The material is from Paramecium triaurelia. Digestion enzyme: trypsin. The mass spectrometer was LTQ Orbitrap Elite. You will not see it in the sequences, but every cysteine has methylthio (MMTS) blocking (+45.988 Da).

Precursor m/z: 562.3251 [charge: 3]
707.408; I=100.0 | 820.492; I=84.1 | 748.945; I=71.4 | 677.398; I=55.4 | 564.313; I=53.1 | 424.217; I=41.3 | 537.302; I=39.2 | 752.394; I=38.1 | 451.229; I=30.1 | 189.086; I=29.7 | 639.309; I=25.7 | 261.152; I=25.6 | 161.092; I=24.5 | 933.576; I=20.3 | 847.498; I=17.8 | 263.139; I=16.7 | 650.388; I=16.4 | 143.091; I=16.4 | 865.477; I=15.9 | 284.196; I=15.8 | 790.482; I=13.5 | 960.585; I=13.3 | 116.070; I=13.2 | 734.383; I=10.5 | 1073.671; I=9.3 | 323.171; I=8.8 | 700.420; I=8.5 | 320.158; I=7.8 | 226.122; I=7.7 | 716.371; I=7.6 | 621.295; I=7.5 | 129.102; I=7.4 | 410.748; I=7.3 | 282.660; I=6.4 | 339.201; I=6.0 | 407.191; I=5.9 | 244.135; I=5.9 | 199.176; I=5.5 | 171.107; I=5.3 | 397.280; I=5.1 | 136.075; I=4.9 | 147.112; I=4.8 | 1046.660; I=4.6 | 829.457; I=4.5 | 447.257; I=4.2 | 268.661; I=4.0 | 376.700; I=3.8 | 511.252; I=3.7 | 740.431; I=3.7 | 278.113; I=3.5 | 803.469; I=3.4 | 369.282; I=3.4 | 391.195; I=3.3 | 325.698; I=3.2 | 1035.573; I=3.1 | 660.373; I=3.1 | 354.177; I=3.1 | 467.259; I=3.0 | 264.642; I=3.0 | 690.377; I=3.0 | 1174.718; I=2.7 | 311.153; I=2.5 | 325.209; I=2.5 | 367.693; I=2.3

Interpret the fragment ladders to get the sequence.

The precursor's neutral mass is 1683.953 Da, given m/z 562.3251 and charge 3+.

y ladder, read from the C-terminal end, beginning with water plus a proton (19.018):
y1 147.112: +128.094 = K
y2 261.152: +114.040 = N
y3 424.217: +163.065 = Y
y4 537.302: +113.085 = L/I
y5 650.388: +113.086 = L/I
y6 707.408: +57.020 = G
y7 820.492: +113.084 = L/I
y8 933.576: +113.084 = L/I
y9 1046.660: +113.084 = L/I
y10 1174.718: +128.058 = Q
Last y -> MH+ (whole peptide): 510.24 = a stretch that the mass alone does not identify

The b series is read from the N-terminus and starts from a proton (1.007):
b2 189.086: +188.079 = possibly G + M, or S + T (order not shown)
b 511.252: +322.166 = a stretch that the mass alone does not identify
b 639.309: +128.057 = Q
b 752.394: +113.085 = L/I
b 865.477: +113.083 = L/I
b 1035.573: +170.096 = possibly A + V, or G + L/I (order not shown)

Combined: {188.079}{322.166}QLLLGLLYNK. These steps give only the mass of each gap. L = Leu or Ile.

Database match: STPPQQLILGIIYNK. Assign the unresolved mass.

188.079: ST, 188.080 by calculation
322.166: PPQ, 322.164 by calculation
The whole peptide comes to 1683.956 Da, against 1683.953 measured.

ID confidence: 0.99
Marked peaks:
y1: 147.112
y2: 261.152
y3: 424.217
y4: 537.302
y5: 650.388
y5(2+): 325.698
y6: 707.408
y7: 820.492
y7(2+): 410.748
y8: 933.576
y9: 1046.660
y10: 1174.718
y12(2+): 700.420
y13(2+): 748.945
b2: 189.086
b5: 511.252
b6: 639.309
b7: 752.394
b8: 865.477
b10: 1035.573
y1-18: 129.102
y3-17: 407.191
y6-17: 690.377
y7-17: 803.469
y13-17(2+): 740.431
b6-18: 621.295
b7-18: 734.383
a2: 161.092
int(YN): 278.113
int(ILG): 284.196
int(PPQ): 323.171
int(PQQ): 354.177
int(IYN): 391.195
int(LILG): 397.280
int(GIIY): 447.257
int(PPQQ): 451.229
int(PQQL): 467.259
int(PPQQL): 564.313
int(PPQQLI): 677.398
imm Y: 136.075